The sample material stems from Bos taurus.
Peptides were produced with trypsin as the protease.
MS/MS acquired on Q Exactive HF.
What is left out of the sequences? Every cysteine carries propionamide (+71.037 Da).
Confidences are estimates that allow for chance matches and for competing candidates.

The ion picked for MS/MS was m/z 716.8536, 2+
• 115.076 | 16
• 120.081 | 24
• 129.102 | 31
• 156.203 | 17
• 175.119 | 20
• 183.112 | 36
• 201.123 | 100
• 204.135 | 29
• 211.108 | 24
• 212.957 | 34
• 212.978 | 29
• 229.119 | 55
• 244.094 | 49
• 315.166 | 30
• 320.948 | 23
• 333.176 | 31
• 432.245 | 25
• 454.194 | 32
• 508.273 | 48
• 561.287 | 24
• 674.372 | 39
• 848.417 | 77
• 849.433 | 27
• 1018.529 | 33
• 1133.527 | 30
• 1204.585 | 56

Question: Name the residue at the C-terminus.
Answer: It is lysine (K).

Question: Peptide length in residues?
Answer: Its length is 13 residues.

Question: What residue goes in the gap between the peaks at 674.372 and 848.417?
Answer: The gap is 174.045, which matches cysteine (C) with propionamide, residue mass 174.046.

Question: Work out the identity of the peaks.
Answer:
204.135	y2
333.176	y3
432.245	y4
561.287	y5
674.372	y6
848.417	y7
1018.529	y9
1204.585	y11
229.119	b2
129.102	y1-H2O
315.166	y3-H2O
211.108	b2-H2O
454.194	b5-H2O
201.123	a2
244.094	int(ADG)

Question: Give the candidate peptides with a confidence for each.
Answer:
- EVADGLCLEVEGK (prob. 0.99)

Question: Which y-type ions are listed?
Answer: y2, y3, y4, y5, y6, y7, y9 and y11.

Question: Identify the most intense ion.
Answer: Assignment for m/z 201.123: a2, i.e. the first 2 residues (EV), charge 1+, minus CO.

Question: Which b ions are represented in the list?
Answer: b2.